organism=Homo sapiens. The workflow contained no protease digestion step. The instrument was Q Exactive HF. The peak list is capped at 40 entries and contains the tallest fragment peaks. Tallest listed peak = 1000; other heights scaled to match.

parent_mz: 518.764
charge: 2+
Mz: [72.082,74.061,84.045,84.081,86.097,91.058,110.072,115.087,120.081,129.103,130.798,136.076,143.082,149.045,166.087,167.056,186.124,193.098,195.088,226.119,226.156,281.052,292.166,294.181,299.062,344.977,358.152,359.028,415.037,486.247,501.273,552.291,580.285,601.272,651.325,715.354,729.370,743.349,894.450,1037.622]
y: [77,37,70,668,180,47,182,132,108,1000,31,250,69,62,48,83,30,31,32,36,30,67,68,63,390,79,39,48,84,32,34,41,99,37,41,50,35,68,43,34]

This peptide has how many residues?
Residue count: 9.

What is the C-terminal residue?
Phenylalanine, symbol F.

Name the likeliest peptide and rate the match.
AADKGHYKF - near certain, 99%

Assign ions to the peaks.
Imm-K-NH3 84.081
Imm-H 110.072
a2 115.087
Imm-F 120.081
Imm-Y 136.076
b2 143.082
y1 166.087
y2 294.181
int GHY 358.152
int KGHY 486.247
a6 552.291
b6 580.285
y5 651.325
a7 715.354
b7 743.349
y7 894.450

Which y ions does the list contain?
y1, y2, y5 and y7.

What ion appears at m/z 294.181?
The peak at m/z 294.181 comes from y2, that is, the last 2 residues (KF), charge 1+.

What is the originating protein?
Ankyrin repeat and KH domain-containing protein 1 (ANKHD1, Q8IWZ3), residues 1299 to 1307; number of other genes with the same peptide: 1.